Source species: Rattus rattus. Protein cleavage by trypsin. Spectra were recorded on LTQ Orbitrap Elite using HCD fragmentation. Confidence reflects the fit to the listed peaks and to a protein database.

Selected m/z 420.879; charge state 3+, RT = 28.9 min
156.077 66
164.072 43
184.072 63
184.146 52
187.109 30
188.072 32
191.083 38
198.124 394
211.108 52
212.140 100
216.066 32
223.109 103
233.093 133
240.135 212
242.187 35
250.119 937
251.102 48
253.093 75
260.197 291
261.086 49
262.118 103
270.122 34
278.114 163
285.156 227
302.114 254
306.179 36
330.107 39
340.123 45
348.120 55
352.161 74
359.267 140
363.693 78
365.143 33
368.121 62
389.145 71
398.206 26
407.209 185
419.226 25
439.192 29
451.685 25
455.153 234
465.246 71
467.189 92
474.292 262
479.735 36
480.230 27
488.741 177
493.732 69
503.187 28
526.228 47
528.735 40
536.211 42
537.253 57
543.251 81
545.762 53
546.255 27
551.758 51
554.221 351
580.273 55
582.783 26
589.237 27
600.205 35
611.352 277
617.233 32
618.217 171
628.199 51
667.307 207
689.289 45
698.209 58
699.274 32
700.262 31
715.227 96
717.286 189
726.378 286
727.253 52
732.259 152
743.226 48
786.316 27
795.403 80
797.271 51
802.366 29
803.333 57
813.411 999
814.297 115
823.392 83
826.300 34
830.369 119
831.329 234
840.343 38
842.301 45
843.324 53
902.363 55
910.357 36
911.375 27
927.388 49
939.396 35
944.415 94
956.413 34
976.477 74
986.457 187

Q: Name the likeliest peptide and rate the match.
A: [+57.0215]-LNYSDHDVIK
ID confidence: 85%
Runners-up: n/a

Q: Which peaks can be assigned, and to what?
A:
242.187	y2-H2O
260.197	y2
285.156	b2
306.179	y5²⁺
340.123	internal SDH
352.161	internal HDV
359.267	y3
363.693	y6²⁺
365.143	internal NYS
368.121	internal DHD
398.206	y7-H2O²⁺
407.209	y7²⁺
451.685	b7²⁺
455.153	internal SDHD
465.246	internal HDVI
467.189	internal DHDV
474.292	y4
479.735	y8-H2O²⁺
480.230	y8-NH3²⁺
488.741	y8²⁺
503.187	internal YSDH
537.253	y9-NH3²⁺
545.762	y9²⁺
611.352	y5
726.378	y6
795.403	y7-H2O
813.411	y7
902.363	b7
976.477	y8

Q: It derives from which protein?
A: AP-2 complex subunit mu (Ap2m1, P84092, Rattus norvegicus), residues 411 to 420.

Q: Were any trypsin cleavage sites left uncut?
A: There are none.

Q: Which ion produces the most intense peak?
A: The peak at m/z 813.411 is assigned to y7, which represents the last 7 residues (SDHDVIK), charge 1+.

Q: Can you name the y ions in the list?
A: y2, y3, y4, y5, y6, y7, y8 and y9.